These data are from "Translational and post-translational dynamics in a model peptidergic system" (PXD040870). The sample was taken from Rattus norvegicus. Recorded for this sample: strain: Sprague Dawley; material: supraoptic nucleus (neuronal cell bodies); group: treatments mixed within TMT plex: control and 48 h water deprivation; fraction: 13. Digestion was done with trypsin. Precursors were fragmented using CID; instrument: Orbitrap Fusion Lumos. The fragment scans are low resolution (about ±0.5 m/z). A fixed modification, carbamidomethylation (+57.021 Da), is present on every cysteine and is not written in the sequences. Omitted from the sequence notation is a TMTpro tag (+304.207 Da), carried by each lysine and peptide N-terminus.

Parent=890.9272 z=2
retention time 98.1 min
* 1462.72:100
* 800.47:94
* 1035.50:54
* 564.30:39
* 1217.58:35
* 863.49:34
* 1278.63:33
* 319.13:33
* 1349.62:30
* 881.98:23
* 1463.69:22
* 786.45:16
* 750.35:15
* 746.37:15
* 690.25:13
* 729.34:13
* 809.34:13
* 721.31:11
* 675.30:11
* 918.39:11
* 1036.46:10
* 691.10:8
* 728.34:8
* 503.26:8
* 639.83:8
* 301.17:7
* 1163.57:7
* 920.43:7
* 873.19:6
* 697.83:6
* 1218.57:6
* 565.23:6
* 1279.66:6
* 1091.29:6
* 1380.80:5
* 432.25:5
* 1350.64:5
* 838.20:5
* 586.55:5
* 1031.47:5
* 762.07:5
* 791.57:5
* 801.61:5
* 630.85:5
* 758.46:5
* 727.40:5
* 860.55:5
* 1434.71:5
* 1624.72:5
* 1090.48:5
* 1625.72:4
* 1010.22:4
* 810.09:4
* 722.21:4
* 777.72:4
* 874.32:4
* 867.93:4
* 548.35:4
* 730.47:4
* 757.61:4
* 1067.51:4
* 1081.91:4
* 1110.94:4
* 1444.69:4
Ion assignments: 319.13 y2, 432.25 y3, 503.26 y4, 746.37 y6, 918.39 y8, 1031.47 y9, 1217.58 y10, 564.30 b3, 750.35 b4, 863.49 b5, 920.43 b6, 1035.50 b7, 1163.57 b8, 1278.63 b9, 1349.62 b10, 1462.72 b11, 800.47 b12++, 301.17 y2-H2O, 728.34 y6-H2O, 729.34 y6-NH3, 1444.69 b11-H2O, 1434.71 a11, 881.98 parent-H2O++, 565.23 b3 13C, 730.47 y6-NH3 13C, 1036.46 b7 13C, 1218.57 y10 13C, 1279.66 b9 13C, 1350.64 b10 13C, 1463.69 b11 13C
Call: GSDWLGDQDAIHY
Assignment confidence: near certain, 99%
PTMs: only the fixed ones
Chemical formula: C73[13C]7H114N18[15N]2O26
Theoretical neutral mass: 1779.8389 Da
Matched intensity: 76%
Bonds covered: 10 of 12
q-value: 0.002
From protein: Succinate dehydrogenase [ubiquinone] flavoprotein subunit, mitochondrial (Sdha, Q920L2)
Residues: 121-133
Peptide ends: one end was not made by the enzyme